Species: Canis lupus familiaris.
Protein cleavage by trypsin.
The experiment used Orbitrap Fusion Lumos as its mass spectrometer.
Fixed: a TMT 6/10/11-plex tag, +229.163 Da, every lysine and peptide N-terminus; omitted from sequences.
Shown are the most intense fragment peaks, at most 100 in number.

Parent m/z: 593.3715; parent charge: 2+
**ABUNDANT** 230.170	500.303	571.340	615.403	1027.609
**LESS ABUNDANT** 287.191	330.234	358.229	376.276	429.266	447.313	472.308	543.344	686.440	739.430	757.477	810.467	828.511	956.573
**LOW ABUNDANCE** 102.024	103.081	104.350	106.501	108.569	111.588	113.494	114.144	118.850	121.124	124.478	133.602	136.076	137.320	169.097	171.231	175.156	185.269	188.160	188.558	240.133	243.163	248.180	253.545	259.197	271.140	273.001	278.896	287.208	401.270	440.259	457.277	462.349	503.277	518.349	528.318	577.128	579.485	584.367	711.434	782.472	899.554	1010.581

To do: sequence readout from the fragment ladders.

The neutral mass of the precursor (m/z 593.3715, 2+) is 1184.728 Da.

y-ion ladder, read starting at the C-terminus, from H2O plus a proton (19.018):
y1 376.276: +357.258 = K(+229.16)
y2 447.313: +71.037 = A
y3 518.349: +71.036 = A
y4 615.403: +97.054 = P
y5 686.440: +71.037 = A
y6 757.477: +71.037 = A
y7 828.511: +71.034 = A
y8 899.554: +71.043 = A
End of the y ladder to MH+: 286.18 = G with the terminal +229.16

We read the b series from the N-terminus, starting from a proton (1.007):
b1 287.191: +286.184 = G with the terminal +229.16
b2 358.229: +71.038 = A
b3 429.266: +71.037 = A
b4 500.303: +71.037 = A
b5 571.340: +71.037 = A
b7 739.430: +168.090 = a gap consistent with A + P
b8 810.467: +71.037 = A
MH+ less water exceeds the last b ion by 357.26, corresponding to K(+229.16)

The peptide that matches is GAAAAPAAK, with a calculated mass of 1184.728 Da.

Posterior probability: 0.99
Fragment matches: y1 = 376.276, y2 = 447.313, y3 = 518.349, y4 = 615.403, y5 = 686.440, y6 = 757.477, y7 = 828.511, y8 = 899.554, b1 = 287.191, b2 = 358.229, b3 = 429.266, b4 = 500.303, b5 = 571.340, b7 = 739.430, b8 = 810.467, a1 = 259.197, a2 = 330.234, a3 = 401.270, a4 = 472.308, a5 = 543.344, a7 = 711.434, a8 = 782.472, parent-H2O²⁺ = 584.367, int AP = 169.097, int AAP = 240.133, cleaved tag = 230.170